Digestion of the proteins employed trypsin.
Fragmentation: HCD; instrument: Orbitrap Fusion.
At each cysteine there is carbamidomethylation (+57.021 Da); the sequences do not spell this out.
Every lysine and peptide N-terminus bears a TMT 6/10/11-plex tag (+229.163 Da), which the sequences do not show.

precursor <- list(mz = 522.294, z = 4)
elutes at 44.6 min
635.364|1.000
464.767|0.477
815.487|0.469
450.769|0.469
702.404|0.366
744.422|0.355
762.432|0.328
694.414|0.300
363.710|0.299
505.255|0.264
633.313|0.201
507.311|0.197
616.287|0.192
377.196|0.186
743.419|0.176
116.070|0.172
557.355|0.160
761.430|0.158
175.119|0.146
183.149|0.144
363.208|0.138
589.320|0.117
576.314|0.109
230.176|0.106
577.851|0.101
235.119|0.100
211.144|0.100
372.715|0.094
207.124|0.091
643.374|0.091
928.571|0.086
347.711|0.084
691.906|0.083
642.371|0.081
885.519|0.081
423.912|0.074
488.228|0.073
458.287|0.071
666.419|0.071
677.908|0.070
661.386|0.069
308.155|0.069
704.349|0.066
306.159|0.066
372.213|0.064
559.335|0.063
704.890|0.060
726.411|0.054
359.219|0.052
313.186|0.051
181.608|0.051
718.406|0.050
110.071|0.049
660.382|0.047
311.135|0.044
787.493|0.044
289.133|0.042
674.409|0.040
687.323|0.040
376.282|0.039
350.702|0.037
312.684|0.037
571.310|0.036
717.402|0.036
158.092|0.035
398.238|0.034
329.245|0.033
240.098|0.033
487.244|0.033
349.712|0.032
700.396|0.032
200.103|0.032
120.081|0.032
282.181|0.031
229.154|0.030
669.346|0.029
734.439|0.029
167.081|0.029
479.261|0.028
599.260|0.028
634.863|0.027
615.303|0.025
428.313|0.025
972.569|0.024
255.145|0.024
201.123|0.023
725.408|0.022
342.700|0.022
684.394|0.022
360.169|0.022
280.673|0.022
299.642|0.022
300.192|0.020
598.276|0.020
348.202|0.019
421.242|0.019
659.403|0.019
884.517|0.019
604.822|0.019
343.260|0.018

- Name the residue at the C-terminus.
  Arginine, symbol R.

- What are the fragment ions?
  175.119: y1, 306.159: y2, 377.196: y3, 505.255: y4, 633.313: y5, 704.349: y6, 329.245: b1, 428.313: b2, 557.355: b3, 694.414: b4, 347.711: b4^2, 464.767: b6^2, 577.851: b8^2, 635.364: b9^2, 423.912: b9^3, 691.906: b10^2, 158.092: y1-NH3, 289.133: y2-NH3, 360.169: y3-NH3, 487.244: y4-H2O, 488.228: y4-NH3, 616.287: y5-NH3, 687.323: y6-NH3, 571.310: y10-NH3^2, 718.406: b11-H2O^2, 666.419: a4, 313.186: internal IAQ, 348.202: internal PHI, 479.261: internal HILD, 576.314: internal PHILD, 110.071: Imm-H

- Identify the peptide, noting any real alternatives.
  VVEHPHILDIAQQAMR (99%)

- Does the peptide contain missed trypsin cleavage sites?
  No site was missed.

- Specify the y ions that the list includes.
  y1, y2, y3, y4, y5 and y6.